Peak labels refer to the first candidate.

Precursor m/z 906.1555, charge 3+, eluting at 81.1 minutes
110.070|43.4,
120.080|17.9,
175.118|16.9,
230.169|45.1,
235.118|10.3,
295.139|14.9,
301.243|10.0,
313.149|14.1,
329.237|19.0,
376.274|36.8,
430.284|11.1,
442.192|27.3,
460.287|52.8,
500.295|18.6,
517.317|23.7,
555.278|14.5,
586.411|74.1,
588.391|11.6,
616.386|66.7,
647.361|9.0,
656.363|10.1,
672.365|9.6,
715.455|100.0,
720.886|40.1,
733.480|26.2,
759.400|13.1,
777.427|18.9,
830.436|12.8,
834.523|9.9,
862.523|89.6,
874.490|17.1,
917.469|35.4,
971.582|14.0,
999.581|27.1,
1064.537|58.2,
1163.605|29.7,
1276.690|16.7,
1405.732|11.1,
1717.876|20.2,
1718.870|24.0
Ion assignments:
ion	m/z
y1 +R	175.12
y4 +ATI	460.29
y6 +PD	672.37
y7 +S	759.40
y8 +A	830.44
y9 +S	917.47
y10 +F	1064.54
y11 +V	1163.61
y12 +L	1276.69
y13 +E	1405.73
y16 +PSQ	1717.88
b1 +[TMT6plex]-V	329.24
b2 +T	430.28
b3 +S	517.32
b4 +V	616.39
b5 +V	715.46
b6 +F	862.52
b7 +H	999.58
b7++	500.30
b10++ +PSQ	656.36
b11++ +E	720.89
b12++ +L	777.43
b10-H2O++	647.36
a1	301.24
a4	588.39
a6	834.52
a7	971.58
HP internal	235.12
PSQ-H2O internal	295.14
PSQ internal	313.15
PSQE internal	442.19
PSQEL internal	555.28
imm. H	110.07
imm. F	120.08
intact tag	230.17
y16 isotope	1718.87
Peptide matches:
#1 [TMT6plex]-VTSVVFHPSQELVFSASPDATIR - 99%
Modified residues: a TMT 6/10/11-plex tag on the N-terminus | Elemental formula: C120[13C]4H195N30[15N]O37 | Mass error: +0.4 ppm | Explained intensity: 86% | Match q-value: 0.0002 | Protein's organism: Mus musculus | Precursor neutral mass: 2715.445 Da

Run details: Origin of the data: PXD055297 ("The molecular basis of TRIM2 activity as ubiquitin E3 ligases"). Organisms in this study: Homo sapiens and Mus musculus. Sample details: method: TMT isobaric labelling, high pH reversed-phase fractionation, nanoLC-MS/MS DDA; fraction: fraction 3. The enzyme used for digestion was trypsin. Dissociation method: HCD.